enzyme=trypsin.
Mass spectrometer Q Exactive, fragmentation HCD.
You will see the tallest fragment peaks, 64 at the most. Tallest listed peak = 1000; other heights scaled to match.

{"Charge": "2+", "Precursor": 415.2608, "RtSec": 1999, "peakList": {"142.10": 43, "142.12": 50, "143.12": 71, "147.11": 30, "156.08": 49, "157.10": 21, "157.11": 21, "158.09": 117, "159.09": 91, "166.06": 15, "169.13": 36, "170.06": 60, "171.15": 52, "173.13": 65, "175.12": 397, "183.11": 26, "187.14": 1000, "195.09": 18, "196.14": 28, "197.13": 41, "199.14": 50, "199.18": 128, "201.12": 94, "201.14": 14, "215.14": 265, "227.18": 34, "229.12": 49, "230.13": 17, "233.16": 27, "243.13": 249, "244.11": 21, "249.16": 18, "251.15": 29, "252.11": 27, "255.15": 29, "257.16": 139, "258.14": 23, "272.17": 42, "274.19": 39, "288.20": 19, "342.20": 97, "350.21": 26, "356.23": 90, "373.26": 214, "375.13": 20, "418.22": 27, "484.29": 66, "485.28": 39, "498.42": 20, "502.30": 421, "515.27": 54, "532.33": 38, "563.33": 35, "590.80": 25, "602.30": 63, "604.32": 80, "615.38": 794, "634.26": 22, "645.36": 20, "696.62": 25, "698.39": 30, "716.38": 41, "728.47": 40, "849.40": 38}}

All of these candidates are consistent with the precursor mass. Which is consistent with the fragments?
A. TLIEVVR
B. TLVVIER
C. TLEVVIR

A
For the b and y ions, the match counts are 7 for A, 4 for B and 5 for C.

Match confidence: 0.99
Marked peaks: 175.12 = y1 +R; 274.19 = y2 +V; 373.26 = y3 +V; 502.30 = y4 +E; 615.38 = y5 +I; 728.47 = y6 +L; 215.14 = b2 +TL; 157.11 = y1-H2O; 158.09 = y1-NH3; 257.16 = y2-NH3; 356.23 = y3-NH3; 484.29 = y4-H2O; 197.13 = b2-H2O; 187.14 = a2; 171.15 = int. VV-CO; 199.14 = int. VV; 199.18 = int. LI-CO; 201.12 = int. EV-CO; 227.18 = int. LI; 229.12 = int. EV; 243.13 = int. IE; 342.20 = int. IEV